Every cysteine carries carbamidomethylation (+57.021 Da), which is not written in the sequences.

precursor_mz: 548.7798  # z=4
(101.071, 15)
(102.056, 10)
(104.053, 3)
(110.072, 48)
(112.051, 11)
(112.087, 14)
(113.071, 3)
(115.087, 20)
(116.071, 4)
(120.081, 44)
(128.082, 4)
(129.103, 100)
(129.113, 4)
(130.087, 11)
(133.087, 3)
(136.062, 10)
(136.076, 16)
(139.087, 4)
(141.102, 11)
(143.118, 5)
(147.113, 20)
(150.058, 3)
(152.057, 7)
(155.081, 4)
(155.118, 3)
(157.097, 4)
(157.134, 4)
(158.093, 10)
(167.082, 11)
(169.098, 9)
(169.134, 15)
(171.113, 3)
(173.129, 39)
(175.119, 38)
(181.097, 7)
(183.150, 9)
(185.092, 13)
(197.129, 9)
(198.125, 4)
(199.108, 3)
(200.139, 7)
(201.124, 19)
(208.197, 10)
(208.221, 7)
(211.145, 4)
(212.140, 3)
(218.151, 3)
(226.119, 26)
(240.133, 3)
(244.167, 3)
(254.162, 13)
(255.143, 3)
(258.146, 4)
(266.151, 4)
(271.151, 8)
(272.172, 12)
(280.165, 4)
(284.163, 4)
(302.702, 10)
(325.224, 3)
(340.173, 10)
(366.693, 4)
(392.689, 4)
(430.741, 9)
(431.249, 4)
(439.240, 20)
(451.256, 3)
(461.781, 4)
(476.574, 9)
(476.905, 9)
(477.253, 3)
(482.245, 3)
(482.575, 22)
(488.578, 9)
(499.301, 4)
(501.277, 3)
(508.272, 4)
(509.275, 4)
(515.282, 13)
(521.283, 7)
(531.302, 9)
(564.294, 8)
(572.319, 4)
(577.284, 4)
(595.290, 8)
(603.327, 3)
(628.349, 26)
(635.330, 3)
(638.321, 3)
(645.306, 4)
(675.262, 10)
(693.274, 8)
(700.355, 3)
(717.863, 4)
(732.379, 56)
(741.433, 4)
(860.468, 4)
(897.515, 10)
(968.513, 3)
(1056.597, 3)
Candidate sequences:
1. RNS(ph)VSSPQISPVKPAFQNR (prob. 0.65)
2. RNSVSS(ph)PQISPVKPAFQNR (prob. 0.25)
3. RNSVS(ph)SPQISPVKPAFQNR (prob. 0.10)
Localization is not certain.
Identified fragments, taking the likeliest candidate: Imm-Q = 101.071, Imm-R-NH3 = 112.087, Imm-F = 120.081, a1 = 129.113, y1-NH3 = 158.093, y1 = 175.119, internal SPV-H2O = 266.151, b2 = 271.151, internal SPV = 284.163, internal PVK = 325.224, b3-H3PO4 = 340.173, y6 2+ = 366.693, y7 2+ = 430.741, y7 2+ iso1 = 431.249, b4-H3PO4 = 439.240, y4 = 564.294, y10 2+ = 572.319, y5 = 635.330, b6-H2O = 693.274, y6 = 732.379, y7 = 860.468, y9 = 1056.597

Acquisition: Derived from Neurospora crassa. The sample: strain: FGSC 2489; genotype: wild type; medium: Vogel's salts, pre-grown on 2% sucrose; treatment: D-glucose; dose: 2 mM; time: 2 minute; extract: IMAC phosphopeptide enrichment. Note that the instrument was Q Exactive.